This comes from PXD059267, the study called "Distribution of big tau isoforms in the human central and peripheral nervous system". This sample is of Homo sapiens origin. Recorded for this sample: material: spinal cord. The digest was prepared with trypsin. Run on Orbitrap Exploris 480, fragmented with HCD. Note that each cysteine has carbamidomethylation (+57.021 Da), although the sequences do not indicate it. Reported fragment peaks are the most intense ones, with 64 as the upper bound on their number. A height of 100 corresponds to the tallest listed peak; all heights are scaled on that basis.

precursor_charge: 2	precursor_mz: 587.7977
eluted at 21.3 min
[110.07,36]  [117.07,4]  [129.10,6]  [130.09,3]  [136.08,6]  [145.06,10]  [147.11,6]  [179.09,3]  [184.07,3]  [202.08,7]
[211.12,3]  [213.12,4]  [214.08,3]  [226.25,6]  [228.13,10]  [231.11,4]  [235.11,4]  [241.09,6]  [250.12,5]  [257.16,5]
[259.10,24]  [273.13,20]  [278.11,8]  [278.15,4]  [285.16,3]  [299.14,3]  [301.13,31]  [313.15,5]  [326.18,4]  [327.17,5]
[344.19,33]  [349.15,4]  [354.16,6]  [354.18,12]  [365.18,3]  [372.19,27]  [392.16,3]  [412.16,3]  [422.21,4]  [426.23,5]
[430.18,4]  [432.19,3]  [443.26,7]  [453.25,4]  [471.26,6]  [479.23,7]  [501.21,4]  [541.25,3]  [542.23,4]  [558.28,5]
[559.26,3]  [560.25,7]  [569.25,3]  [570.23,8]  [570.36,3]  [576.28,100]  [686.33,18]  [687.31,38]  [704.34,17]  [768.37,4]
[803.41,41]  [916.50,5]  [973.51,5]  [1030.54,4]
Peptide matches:
* SGGGLVQPGGSMK | almost certain
Mass error: -0.3 ppm
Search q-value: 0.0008
Termini: one end was not made by the enzyme
Assignments: 117.07 is a2, 129.10 is y1-H2O, 130.09 is y1-NH3, 145.06 is b2, 147.11 is y1, 184.07 is b3-H2O, 202.08 is b3, 228.13 is int VQ, 231.11 is a4, 241.09 is b4-H2O, 259.10 is b4, 278.15 is y2, 285.16 is int GGGL, 299.14 is int PGGS, 344.19 is a5, 354.18 is b5-H2O, 365.18 is y3, 372.19 is b5, 422.21 is y4, 430.18 is int PGGSM, 443.26 is a6, 453.25 is b6-H2O, 471.26 is b6, 479.23 is y5, 558.28 is y6-H2O, 576.28 is y6, 686.33 is y7-H2O, 687.31 is y7-NH3, 704.34 is y7, 803.41 is y8, 916.50 is y9, 973.51 is y10, 1030.54 is y11